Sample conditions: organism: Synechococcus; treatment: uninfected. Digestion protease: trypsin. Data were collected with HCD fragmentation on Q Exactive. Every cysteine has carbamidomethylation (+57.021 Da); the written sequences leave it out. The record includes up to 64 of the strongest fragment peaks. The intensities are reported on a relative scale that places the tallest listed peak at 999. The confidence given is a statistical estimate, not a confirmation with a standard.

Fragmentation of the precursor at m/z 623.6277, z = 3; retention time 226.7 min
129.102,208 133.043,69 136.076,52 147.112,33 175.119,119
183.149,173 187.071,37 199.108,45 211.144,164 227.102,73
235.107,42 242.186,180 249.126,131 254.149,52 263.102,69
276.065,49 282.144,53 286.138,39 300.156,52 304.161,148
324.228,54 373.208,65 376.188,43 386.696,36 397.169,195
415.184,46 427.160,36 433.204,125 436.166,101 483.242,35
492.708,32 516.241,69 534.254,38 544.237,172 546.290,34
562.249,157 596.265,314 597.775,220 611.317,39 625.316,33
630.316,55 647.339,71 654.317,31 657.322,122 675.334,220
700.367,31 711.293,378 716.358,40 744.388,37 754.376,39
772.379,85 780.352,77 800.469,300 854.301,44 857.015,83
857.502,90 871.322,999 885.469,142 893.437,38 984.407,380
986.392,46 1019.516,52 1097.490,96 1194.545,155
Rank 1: EGIDFLPLICDYEER
Estimated probability: 0.99
Chemical formula: C83H125N19O28S; Calculated mass: 1867.8662 Da; Explained intensity: 75%; Bonds covered: 13 of 14; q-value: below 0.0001; Measured neutral mass: 1867.861 Da; Order not shown by the fragments: E1-G2
Ions assigned: y6 = 871.322, y7 = 984.407, y5 = 711.293, y4 = 596.265, y9++ = 597.775, b6 = 675.334, b4-H2O = 397.169, internal-LP-CO = 183.149, b5-H2O = 544.237, internal-LP = 211.144, b5 = 562.249, y9 = 1194.545, y2 = 304.161, b8 = 885.469, y3 = 433.204, b6-H2O = 657.322, y1 = 175.119, y6++ = 436.166, y8 = 1097.490, b7 = 772.379, a6 = 647.339, immonium C(cam) = 133.043, internal-DF = 263.102, internal-LPL = 324.228, b3-H2O = 282.144, immonium Y = 136.076, b3 = 300.156, internal-CD = 276.065, b4 = 415.184, y6-NH3 = 854.301, internal-IDF = 376.188, internal-DF-CO = 235.107, b7-H2O = 754.376, internal-GID = 286.138, a5 = 534.254, b2 = 187.071, a7 = 744.388, y6-H2O++ = 427.160, y7++ = 492.708, y10++ = 654.317